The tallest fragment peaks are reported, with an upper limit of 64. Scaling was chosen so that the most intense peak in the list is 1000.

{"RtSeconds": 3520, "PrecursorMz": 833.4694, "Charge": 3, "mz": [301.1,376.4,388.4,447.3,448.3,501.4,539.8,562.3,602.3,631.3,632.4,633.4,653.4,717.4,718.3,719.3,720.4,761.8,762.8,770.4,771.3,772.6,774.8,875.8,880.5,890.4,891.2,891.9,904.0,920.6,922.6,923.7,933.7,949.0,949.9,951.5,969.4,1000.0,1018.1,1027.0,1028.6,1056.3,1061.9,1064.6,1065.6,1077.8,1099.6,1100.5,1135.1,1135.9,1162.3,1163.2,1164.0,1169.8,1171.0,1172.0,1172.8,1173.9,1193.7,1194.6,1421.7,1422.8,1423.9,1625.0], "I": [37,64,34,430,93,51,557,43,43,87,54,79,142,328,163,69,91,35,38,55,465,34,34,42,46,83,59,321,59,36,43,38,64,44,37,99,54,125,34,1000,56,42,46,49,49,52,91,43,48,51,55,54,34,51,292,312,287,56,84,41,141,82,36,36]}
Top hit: (tmt)-ASLTDYALELDK(tmt)SADAK(tmt) [confident]
Mods: a TMT 6/10/11-plex tag on the N-terminus, a TMT 6/10/11-plex tag on K12 and a TMT 6/10/11-plex tag on K17 | Elemental formula: C102[13C]12H187N22[15N]3O36 | Calculated mass: 2497.3884 Da | Precursor mass error: -0.8 ppm | Intensity explained: 54% | Protein: Uncharacterized protein (PECAL_2P07470, A0A8J2SIZ0) | Position in protein: 115-131 | Taxon: Pelagomonas calceolata | Precursor neutral mass: 2497.386 Da | Order not shown by the fragments: L10-D11
Fragment matches: 301.1 [b1], 376.4 [y1], 388.4 [b2], 447.3 [y2], 448.3 [y2 isotope], 501.4 [b3], 562.3 [y3], 602.3 [b4], 633.4 [y4], 653.4 [y8 2+], 717.4 [b5], 718.3 [b5 isotope], 720.4 [y5], 880.5 [b6], 890.4 [b12 2+], 891.9 [y12 2+], 933.7 [b13 2+], 949.0 [y13 2+], 951.5 [b7], 1000.0 [y14 2+], 1027.0 [b15 2+], 1056.3 [y15 2+], 1064.6 [b8], 1099.6 [y16 2+], 1193.7 [b9], 1194.6 [b9 isotope], 1421.7 [b11], 1422.8 [b11 isotope]

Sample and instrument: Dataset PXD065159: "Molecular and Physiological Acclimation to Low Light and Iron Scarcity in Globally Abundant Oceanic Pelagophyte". The sample derives from Pelagomonas calceolata. Recorded for this sample: strain: CCMP1756; material: cells; medium: Aquil synthetic seawater; mixed conditions: iron replete, deplete and resupply at high and low light, day and night, plus pooled reference; fraction: 9. Proteolysis: trypsin. Instrument = LTQ Orbitrap Velos; fragmentation = CID. MS2 resolution: low (0.5 m/z tolerance).